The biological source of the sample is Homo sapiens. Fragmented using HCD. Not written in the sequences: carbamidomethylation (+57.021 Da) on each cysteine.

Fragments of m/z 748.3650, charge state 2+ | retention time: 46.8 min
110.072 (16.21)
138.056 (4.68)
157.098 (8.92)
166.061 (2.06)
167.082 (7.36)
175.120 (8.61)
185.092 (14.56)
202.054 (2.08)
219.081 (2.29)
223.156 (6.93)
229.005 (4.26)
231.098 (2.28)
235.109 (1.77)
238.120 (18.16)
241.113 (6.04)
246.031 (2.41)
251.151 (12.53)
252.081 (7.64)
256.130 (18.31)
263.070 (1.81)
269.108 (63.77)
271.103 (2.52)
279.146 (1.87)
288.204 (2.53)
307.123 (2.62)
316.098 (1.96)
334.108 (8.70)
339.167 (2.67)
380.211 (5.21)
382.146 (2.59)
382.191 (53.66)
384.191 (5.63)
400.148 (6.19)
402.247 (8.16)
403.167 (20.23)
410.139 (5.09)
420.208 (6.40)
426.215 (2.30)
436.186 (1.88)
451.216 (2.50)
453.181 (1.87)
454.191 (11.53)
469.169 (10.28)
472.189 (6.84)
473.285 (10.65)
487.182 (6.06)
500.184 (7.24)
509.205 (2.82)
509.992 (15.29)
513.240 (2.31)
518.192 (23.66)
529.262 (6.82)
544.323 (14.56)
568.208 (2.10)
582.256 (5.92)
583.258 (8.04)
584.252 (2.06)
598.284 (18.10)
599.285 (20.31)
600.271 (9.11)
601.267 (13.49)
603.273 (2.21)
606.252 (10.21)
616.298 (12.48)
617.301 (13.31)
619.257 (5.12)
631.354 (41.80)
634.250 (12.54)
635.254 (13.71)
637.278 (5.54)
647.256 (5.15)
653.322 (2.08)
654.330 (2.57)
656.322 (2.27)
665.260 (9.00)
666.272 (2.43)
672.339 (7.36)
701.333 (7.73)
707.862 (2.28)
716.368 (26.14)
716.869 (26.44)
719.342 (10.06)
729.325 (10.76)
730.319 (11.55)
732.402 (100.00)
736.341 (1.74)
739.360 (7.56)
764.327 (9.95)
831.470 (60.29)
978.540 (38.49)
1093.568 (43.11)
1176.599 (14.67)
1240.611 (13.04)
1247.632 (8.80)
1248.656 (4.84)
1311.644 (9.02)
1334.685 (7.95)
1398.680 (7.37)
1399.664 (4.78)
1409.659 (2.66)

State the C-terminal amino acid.
Arginine, R.

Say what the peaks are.
a2 157.098, b2-H2O 167.082, y1 175.120, b2 185.092, AM[Oxidation] internal 219.081, b3-H2O 238.120, b3 256.130, M[Oxidation]D internal 263.070, y2 288.204, AM[Oxidation]D internal 334.108, b4-CH4SO 339.167, y3 402.247, b4 403.167, M[Oxidation]DF internal 410.139, b5-CH4SO 454.191, y4 473.285, b5-H2O 500.184, M[Oxidation]DFV internal 509.205, b5 518.192, y5 544.323, b6-CH4SO 601.267, y6 631.354, b6-H2O 647.256, y12²⁺ 656.322, b6 665.260, parent-CH4SO²⁺ 716.368, parent-CH4SO²⁺ isotope 716.869, y7 732.402, a7 736.341, parent-H2O²⁺ 739.360, b7 764.327, y8 831.470, y9 978.540, y10 1093.568, y11-CH4SO 1176.599, y11 1240.611, y12 1311.644, y13 1398.680

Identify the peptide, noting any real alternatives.
PSAM[Oxidation]DFVTSAANLR - 99%

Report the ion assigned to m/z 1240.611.
The m/z 1240.611 peak is y11, meaning the last 11 residues (MDFVTSAANLR), charge 1+.